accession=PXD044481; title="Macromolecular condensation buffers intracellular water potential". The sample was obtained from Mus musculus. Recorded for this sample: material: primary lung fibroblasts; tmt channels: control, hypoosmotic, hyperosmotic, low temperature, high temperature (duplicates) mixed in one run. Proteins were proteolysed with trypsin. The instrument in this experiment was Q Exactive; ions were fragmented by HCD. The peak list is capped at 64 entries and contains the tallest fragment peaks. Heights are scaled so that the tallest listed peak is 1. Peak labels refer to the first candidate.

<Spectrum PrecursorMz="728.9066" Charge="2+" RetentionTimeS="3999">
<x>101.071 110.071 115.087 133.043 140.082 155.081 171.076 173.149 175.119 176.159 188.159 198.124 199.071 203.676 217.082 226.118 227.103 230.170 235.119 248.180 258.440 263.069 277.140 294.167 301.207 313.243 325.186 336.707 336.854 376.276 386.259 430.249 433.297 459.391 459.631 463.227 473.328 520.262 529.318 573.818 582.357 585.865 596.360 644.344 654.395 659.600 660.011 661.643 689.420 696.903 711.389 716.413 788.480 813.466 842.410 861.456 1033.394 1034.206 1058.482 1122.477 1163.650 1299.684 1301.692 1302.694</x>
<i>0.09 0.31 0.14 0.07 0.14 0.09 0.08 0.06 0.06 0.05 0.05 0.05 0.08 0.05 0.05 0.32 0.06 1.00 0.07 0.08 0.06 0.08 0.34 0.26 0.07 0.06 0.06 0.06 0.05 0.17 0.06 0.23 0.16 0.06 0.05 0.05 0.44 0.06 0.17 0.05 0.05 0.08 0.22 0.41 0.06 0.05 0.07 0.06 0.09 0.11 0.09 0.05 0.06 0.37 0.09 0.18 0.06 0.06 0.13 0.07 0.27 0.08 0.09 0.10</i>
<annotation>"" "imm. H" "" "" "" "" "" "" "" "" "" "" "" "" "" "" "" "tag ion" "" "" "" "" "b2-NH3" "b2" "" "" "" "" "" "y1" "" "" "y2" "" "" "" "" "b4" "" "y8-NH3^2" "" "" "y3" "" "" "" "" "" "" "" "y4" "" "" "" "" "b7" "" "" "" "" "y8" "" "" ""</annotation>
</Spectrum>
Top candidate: HRPELIDYGK[TMT6plex], 99%
Chemical formula: C63[13C]4H106N17[15N]O18 | Matched intensity: 37% | Backbone bonds with an ion: 6 of 9 | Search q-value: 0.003 | From protein: Alpha-actinin-1 (Actn1, Q7TPR4) | Observed mass: 1455.799 Da